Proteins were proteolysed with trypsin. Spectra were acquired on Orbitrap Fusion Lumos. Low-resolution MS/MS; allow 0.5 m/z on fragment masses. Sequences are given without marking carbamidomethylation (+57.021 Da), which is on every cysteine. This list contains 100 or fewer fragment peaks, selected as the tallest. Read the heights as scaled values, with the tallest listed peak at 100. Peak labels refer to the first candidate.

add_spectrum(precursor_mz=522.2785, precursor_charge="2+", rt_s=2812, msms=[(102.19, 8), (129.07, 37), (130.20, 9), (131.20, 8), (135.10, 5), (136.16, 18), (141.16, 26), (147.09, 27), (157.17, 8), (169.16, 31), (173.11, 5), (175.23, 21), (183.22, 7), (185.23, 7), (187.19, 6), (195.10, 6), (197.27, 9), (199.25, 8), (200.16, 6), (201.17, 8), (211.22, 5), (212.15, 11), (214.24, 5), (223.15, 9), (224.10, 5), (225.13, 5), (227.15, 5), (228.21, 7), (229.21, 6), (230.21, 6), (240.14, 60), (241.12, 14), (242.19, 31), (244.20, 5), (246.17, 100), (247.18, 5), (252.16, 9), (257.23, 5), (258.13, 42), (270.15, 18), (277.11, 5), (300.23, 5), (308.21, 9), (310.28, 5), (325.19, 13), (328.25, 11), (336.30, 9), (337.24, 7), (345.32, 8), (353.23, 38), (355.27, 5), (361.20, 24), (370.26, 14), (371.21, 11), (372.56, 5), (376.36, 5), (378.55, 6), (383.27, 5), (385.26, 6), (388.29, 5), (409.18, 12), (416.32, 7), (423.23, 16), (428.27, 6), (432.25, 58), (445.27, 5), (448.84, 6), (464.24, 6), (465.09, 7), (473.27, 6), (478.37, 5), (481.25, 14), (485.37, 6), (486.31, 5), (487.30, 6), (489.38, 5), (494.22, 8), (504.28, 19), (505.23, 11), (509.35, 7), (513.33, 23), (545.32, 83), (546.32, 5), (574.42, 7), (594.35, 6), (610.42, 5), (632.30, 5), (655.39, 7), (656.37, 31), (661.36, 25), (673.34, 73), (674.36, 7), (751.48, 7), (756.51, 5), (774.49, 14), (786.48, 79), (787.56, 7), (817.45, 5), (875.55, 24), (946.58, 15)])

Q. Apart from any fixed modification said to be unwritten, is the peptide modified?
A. Modifications to report: none.

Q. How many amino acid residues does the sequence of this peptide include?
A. Number of residues: 9.

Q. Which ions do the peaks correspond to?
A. a1 = 102.19 | y1-H2O = 157.17 | y1 = 175.23 | y2-H2O = 228.21 | b2-H2O = 240.14 | y2 = 246.17 | b2 = 258.13 | b3-H2O = 353.23 | y3 = 361.20 | b3 = 371.21 | y4 = 432.25 | b4-H2O = 481.25 | p-H2O^2 = 513.33 | y5 = 545.32 | y5+i = 546.32 | b5-H2O = 594.35 | y6-NH3 = 656.37 | y6 = 673.34 | y6+i = 674.36 | y7 = 786.48 | y7+i = 787.56

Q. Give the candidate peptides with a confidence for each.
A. EQLQLADAR
How sure: secure